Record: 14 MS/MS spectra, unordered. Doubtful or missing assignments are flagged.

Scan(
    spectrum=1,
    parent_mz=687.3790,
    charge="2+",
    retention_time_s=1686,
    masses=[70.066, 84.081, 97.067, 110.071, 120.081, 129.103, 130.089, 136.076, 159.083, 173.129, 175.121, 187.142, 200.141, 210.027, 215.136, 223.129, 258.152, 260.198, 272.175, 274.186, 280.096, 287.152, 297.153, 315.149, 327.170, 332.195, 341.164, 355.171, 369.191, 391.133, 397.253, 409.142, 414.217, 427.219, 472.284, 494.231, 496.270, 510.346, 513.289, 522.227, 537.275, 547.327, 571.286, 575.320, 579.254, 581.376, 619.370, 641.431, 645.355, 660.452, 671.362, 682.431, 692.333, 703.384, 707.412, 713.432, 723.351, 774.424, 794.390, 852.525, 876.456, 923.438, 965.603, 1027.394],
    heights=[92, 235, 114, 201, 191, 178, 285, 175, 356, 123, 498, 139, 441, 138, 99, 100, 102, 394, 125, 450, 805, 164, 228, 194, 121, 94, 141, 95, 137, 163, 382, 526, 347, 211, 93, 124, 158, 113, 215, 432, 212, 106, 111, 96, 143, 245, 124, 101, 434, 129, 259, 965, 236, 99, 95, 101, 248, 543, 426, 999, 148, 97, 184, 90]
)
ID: C(+47.98)KELGITALHIK
Confidence in the match: about even
Peaks accounted for:
84.081	K-17 immonium
110.071	H immonium
129.103	y1-18
130.089	y1-17
260.198	y2
280.096	b2
391.133	b3-18
397.253	y3
409.142	b3
494.231	a4
510.346	y4
522.227	b4
579.254	b5
581.376	y5
682.431	y6
692.333	b6
852.525	y8
965.603	y9

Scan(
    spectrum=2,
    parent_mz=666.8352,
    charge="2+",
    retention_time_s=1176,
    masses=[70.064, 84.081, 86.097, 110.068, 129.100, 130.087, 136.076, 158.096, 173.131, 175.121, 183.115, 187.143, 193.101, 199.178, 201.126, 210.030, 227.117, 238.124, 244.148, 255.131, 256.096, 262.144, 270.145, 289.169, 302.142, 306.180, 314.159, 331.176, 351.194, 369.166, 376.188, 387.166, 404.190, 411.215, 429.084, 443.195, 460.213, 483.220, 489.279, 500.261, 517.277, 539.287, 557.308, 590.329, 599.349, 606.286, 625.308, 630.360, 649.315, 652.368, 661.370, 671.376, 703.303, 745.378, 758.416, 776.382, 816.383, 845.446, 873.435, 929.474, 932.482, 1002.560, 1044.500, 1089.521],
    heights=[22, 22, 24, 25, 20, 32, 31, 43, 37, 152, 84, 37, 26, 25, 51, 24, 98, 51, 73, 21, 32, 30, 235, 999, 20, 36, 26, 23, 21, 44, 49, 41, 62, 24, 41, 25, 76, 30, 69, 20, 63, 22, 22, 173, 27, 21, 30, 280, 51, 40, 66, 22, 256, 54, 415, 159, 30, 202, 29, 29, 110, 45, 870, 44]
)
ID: SRSEQDLLN(+0.98)NR
Confidence in the match: almost certain
Modifications: deamidation on N9
Share of listed intensity explained: 37%
Peaks accounted for:
86.097	L/I immonium
175.121	y1
227.117	b2-17
331.176	b3
387.166	y3-17
404.190	y3
443.195	b4-17
460.213	b4
517.277	y4
630.360	y5
703.303	b6
745.378	y6
816.383	b7
873.435	y7
929.474	b8
1044.500	b9
1089.521	y9

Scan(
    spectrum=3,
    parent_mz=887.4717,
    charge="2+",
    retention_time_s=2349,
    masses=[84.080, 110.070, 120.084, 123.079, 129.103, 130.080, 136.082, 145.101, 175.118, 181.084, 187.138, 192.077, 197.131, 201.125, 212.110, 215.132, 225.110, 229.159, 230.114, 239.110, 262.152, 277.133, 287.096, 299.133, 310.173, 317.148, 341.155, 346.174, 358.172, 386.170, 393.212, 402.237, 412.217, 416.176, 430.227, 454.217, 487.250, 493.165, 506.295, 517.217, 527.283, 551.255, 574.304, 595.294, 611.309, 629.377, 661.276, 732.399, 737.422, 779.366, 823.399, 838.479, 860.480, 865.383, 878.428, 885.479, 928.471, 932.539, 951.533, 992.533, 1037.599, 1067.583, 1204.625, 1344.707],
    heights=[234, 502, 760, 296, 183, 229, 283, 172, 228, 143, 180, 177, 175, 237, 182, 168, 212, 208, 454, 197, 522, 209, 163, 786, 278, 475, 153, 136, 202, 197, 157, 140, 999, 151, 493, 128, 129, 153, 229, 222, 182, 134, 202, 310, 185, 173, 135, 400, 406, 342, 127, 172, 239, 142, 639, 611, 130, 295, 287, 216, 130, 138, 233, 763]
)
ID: TQSLPPITLGNNFLTAS
Confidence in the match: more likely than not
Peaks accounted for:
230.114	b2
299.133	b3-18
317.148	b3
402.237	a4
412.217	b4-18
430.227	b4
527.283	b5
737.422	b7
823.399	y8
838.479	b8
951.533	b9
1344.707	y13

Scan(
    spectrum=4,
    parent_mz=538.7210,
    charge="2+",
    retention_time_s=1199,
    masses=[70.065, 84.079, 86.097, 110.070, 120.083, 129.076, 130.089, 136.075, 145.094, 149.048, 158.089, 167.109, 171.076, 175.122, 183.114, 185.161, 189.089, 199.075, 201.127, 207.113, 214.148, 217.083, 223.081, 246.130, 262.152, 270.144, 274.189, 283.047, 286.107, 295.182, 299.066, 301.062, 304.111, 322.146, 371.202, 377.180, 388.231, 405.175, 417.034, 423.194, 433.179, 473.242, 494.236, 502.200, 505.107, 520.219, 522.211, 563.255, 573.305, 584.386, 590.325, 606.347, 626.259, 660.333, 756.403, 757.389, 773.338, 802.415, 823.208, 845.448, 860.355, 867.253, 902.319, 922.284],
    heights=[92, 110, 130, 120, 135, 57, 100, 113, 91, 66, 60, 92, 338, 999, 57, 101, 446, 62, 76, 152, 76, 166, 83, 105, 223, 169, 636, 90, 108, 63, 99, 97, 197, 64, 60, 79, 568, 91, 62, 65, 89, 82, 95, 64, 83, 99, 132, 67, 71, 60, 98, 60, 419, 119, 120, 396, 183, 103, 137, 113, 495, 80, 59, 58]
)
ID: TDSFSC(+47.98)NVR
Confidence in the match: highly likely
Modifications: trioxidation on C6
Share of listed intensity explained: 36%
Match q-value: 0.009
Peaks accounted for:
120.083	F immonium
189.089	a2
217.083	b2
274.189	y2
286.107	b3-18
304.111	b3
371.202	y3-17
388.231	y3
433.179	b4-18
626.259	y5
773.338	y6
860.355	y7
902.319	b8

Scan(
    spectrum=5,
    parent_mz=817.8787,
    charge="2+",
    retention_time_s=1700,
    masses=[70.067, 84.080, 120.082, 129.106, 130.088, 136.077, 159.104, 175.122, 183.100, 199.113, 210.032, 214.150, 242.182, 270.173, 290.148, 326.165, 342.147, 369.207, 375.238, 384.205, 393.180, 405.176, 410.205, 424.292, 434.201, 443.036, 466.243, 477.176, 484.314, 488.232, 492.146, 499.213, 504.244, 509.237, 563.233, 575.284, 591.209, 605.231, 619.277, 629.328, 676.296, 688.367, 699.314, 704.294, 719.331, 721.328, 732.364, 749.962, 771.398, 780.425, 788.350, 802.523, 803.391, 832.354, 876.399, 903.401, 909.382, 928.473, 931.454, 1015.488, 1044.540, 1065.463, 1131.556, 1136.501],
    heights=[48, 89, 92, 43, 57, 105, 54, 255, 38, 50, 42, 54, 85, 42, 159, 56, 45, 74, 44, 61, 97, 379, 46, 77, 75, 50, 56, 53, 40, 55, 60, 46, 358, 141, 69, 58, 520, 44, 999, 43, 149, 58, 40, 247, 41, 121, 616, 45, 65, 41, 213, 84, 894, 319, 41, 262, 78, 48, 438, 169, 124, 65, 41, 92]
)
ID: VPEC(+47.98)NLQALDVDDR
Confidence in the match: highly likely
Modifications: trioxidation on C4
Share of listed intensity explained: 64%
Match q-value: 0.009
Peaks accounted for:
70.067	P immonium
175.122	y1
290.148	y2
326.165	b3
405.176	y3
477.176	b4
492.146	internal PEC(+47.98)N
504.244	y4
591.209	b5
605.231	internal PEC(+47.98)NL
619.277	y5
704.294	b6
732.364	y6
803.391	y7
832.354	b7
903.401	b8
931.454	y8
1044.540	y9

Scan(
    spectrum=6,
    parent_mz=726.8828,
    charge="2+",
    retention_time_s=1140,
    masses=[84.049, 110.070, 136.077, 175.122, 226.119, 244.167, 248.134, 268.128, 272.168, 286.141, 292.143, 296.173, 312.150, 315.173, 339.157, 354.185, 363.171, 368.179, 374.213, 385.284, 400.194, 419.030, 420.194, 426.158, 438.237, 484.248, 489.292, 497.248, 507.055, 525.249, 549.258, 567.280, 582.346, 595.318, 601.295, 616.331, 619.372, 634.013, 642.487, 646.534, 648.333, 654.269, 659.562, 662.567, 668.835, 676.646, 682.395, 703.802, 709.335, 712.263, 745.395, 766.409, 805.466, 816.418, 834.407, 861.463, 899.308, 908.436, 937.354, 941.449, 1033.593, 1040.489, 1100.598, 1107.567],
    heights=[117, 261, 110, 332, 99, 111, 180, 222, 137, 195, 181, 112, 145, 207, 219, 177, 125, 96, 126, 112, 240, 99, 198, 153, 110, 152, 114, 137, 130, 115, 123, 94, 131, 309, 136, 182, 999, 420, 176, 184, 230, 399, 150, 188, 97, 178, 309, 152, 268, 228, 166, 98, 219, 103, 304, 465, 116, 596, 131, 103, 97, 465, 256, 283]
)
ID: PGHQEVSVPPHLR
Confidence in the match: almost certain
Modifications: none
Share of listed intensity explained: 21%
Peaks accounted for:
110.070	H immonium
175.122	y1
292.143	b3
368.179	b7^2
420.194	b4
619.372	y5
805.466	y7
816.418	b8-18
834.407	b8
1033.593	y9

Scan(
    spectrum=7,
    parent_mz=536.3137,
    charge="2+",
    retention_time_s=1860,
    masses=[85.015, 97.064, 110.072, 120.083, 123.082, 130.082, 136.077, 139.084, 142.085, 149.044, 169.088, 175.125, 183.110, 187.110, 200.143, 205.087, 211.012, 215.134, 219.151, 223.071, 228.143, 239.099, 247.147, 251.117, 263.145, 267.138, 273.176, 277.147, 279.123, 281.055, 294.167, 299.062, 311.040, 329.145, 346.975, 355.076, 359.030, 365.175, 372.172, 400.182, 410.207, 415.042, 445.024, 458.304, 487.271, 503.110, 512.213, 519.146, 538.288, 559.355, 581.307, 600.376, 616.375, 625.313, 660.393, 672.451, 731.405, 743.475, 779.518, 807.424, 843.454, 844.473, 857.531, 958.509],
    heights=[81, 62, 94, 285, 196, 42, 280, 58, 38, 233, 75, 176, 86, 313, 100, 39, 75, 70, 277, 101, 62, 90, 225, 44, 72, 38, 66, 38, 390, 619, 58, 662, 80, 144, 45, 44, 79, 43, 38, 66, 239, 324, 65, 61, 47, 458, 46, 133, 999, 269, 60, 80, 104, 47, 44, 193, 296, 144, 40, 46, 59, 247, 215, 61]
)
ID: DVNALTAVIR
Confidence in the match: highly likely
Modifications: none
Share of listed intensity explained: 10%
Cleavage: one end was not made by the enzyme
Peaks accounted for:
187.110	a2
329.145	b3
400.182	b4
458.304	y4
559.355	y5
743.475	y7

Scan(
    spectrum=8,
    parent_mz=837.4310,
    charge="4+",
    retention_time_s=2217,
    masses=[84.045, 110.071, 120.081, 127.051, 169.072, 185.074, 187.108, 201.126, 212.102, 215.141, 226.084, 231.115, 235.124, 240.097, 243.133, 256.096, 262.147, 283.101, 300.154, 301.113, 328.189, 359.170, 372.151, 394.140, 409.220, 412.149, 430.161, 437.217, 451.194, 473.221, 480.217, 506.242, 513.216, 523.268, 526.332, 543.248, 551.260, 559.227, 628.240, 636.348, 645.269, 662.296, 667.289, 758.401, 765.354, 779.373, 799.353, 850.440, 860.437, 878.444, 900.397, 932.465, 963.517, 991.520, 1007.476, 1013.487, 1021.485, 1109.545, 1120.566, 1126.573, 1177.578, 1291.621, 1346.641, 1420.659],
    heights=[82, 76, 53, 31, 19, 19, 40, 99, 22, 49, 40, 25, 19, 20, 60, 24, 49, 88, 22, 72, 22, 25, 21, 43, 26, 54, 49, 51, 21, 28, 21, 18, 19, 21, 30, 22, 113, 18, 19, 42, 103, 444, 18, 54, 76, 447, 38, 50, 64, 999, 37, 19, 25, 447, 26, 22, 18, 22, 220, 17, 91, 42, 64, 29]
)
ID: not identified

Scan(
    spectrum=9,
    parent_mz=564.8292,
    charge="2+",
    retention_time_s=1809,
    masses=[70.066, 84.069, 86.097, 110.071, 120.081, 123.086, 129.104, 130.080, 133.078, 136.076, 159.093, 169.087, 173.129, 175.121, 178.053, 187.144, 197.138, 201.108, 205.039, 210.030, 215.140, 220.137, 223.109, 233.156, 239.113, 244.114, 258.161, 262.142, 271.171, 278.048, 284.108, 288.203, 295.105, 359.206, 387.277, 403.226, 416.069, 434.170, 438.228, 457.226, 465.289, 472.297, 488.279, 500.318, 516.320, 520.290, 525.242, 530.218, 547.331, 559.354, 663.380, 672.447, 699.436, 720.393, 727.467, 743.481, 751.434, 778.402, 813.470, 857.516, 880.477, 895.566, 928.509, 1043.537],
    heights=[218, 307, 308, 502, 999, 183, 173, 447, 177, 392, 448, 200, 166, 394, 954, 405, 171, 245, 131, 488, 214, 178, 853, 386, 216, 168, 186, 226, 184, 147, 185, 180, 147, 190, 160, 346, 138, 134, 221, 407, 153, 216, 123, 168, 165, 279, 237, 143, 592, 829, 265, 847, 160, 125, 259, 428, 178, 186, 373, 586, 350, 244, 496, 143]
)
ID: GDVNALTAVIR
Confidence in the match: almost certain
Modifications: none
Share of listed intensity explained: 19%
Cleavage: one end was not made by the enzyme
Peaks accounted for:
86.097	L/I immonium
175.121	y1
288.203	y2
387.277	y3
559.354	y5
672.447	y6
743.481	y7
857.516	y8

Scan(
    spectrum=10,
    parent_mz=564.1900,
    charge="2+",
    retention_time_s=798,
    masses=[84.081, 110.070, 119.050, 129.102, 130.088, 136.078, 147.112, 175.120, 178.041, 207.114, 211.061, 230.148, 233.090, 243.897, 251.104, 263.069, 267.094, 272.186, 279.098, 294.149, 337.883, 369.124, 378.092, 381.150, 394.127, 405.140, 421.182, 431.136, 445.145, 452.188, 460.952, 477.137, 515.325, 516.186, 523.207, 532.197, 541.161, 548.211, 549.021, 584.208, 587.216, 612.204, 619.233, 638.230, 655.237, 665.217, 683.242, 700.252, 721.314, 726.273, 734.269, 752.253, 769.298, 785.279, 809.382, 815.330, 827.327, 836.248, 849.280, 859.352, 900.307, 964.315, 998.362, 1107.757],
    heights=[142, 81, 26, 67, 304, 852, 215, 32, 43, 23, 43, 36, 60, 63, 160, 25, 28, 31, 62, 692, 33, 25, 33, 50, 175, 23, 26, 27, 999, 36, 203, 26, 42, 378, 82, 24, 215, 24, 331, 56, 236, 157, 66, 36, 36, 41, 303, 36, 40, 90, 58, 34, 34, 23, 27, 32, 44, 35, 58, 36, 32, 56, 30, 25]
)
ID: YDDM(+15.99)AS(+79.97)AMK
Confidence in the match: highly likely
Also possible: YDDMAS(+79.97)AM(+15.99)K [less likely]
Positional isomers that this scan does not fully resolve.
Modifications: oxidation on M4 and phosphorylation on S6
Share of listed intensity explained: 44%
Peaks accounted for (first sequence):
84.081	K-17 immonium
129.102	y1-18
130.088	y1-17
136.078	Y immonium
147.112	y1
251.104	a2
263.069	internal DM(+15.99)
279.098	b2
394.127	b3
516.186	y4
532.197	prec-64^2
541.161	b4
587.216	y5
612.204	b5
734.269	y6
752.253	b7-98
849.280	y7
964.315	y8

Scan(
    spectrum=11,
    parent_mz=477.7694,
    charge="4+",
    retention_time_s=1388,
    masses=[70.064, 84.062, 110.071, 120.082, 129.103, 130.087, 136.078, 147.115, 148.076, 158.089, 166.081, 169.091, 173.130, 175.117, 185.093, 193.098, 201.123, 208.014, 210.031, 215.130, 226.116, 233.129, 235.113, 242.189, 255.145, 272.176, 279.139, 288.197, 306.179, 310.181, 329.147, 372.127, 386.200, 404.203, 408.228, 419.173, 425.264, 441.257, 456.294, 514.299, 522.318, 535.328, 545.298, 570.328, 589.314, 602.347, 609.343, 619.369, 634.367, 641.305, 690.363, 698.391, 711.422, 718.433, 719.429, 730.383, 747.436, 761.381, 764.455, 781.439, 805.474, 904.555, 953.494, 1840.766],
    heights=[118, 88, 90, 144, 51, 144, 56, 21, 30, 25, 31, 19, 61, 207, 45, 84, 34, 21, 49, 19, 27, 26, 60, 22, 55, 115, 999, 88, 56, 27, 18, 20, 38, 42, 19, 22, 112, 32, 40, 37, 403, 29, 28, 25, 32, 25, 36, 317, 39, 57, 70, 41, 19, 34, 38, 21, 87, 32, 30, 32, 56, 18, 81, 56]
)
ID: LSVRPGHQEVSVPPHLR
Confidence in the match: almost certain
Modifications: none
Share of listed intensity explained: 37%
Cleavage: one end was not made by the enzyme
Peaks accounted for:
70.064	P immonium
110.071	H immonium
173.130	a2
175.117	y1
201.123	b2
288.197	y2
310.181	y5^2
408.228	y3-17
425.264	y3
456.294	b4
522.318	y4
535.328	b5-18
602.347	y5-17
619.369	y5
718.433	y6
719.429	a7
747.436	b7
805.474	y7

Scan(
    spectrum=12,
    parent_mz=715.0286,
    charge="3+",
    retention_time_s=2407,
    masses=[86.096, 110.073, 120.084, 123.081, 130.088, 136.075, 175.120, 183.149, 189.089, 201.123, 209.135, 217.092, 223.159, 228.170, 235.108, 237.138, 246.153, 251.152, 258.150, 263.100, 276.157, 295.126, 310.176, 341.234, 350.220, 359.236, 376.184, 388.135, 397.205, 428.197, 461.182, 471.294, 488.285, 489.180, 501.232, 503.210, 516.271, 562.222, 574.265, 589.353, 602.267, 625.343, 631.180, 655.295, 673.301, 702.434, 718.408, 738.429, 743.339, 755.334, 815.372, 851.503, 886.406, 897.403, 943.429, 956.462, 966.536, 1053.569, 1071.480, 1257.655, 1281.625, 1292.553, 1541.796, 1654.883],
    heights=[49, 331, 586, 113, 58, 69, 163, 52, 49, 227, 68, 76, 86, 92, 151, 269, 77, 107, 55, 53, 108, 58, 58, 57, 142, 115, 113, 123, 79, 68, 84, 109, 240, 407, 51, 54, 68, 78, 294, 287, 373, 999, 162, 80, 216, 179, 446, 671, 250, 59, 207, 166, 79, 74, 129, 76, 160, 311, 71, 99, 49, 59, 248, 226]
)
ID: TC(+47.98)VHIAAAAGFSDIIHELAR
Confidence in the match: highly likely
Modifications: trioxidation on C2
Share of listed intensity explained: 63%
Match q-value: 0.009
Peaks accounted for:
86.096	L/I immonium
110.073	H immonium
120.084	F immonium
175.120	y1
235.108	internal FS
246.153	y2
251.152	internal HI
350.220	internal VHI
359.236	y3
461.182	a4
488.285	y4
489.180	b4
574.265	a5
602.267	b5
625.343	y5
655.295	b6-18
673.301	b6
738.429	y6
815.372	b8
851.503	y7
886.406	b9
943.429	b10
966.536	y8
1053.569	y9
1257.655	y11
1292.553	b13
1541.796	y15
1654.883	y16

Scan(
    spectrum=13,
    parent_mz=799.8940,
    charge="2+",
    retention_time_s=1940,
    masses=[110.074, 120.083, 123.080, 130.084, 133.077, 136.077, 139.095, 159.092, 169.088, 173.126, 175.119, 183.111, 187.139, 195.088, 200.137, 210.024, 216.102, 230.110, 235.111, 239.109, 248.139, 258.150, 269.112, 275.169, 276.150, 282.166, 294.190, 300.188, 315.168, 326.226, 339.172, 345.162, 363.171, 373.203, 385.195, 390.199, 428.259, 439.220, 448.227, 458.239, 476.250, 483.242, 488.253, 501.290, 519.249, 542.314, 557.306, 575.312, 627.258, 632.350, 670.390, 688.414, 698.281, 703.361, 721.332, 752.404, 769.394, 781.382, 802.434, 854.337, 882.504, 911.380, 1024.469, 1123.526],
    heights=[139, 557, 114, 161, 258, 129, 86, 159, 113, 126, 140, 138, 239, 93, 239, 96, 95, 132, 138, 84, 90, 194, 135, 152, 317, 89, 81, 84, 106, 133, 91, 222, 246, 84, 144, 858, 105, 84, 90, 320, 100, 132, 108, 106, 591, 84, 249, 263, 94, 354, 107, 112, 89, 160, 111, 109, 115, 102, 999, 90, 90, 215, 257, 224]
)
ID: FQSIVIGC(+47.98)ALEDQK
Confidence in the match: highly likely
Modifications: trioxidation on C8
Share of listed intensity explained: 43%
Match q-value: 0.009
Peaks accounted for:
120.083	F immonium
130.084	y1-17
248.139	a2
258.150	y2-17
275.169	y2
345.162	b3-18
363.171	b3
390.199	y3
458.239	b4-18
476.250	b4
519.249	y4
557.306	b5-18
575.312	b5
670.390	b6-18
688.414	b6
703.361	y6
911.380	y8
1024.469	y9
1123.526	y10

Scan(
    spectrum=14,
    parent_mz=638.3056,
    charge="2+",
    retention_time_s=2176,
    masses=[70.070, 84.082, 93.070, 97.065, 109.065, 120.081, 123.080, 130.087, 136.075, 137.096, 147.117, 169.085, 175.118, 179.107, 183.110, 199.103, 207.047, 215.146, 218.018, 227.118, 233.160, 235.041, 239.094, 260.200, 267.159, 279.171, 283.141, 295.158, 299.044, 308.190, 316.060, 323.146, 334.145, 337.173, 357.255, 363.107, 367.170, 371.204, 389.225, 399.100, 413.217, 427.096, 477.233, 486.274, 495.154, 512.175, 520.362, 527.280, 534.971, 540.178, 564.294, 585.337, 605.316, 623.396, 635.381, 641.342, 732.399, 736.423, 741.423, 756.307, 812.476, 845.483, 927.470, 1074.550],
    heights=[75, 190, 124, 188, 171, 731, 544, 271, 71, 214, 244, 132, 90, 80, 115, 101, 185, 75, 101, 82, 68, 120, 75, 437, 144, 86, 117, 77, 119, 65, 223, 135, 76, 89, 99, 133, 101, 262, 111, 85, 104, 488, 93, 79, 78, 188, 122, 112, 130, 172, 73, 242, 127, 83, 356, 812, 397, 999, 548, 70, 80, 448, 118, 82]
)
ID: C(+47.98)M(+15.99)QLTDFILK
Confidence in the match: less likely
Peaks accounted for:
84.082	K-17 immonium
120.081	F immonium
130.087	y1-17
235.041	b2-64
260.200	y2
399.100	a3
427.096	b3
477.233	internal LTDF
540.178	b4
635.381	y5
736.423	y6

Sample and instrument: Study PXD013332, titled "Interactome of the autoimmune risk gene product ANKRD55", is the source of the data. The sample was obtained from Homo sapiens. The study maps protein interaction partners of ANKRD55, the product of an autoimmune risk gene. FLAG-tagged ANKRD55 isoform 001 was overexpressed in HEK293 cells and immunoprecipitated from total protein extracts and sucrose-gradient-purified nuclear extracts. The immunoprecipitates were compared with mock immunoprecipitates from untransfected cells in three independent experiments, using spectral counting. Sample details: strain: HEK293; material: cells; genotype: overexpression of FLAG-ANKRD55 isoform 001; extract: total protein extract, FLAG immunoprecipitate; method: nanoLC-MS/MS, LTQ Orbitrap XL, DDA CID. Proteolytic enzyme: trypsin. Acquired with CID fragmentation.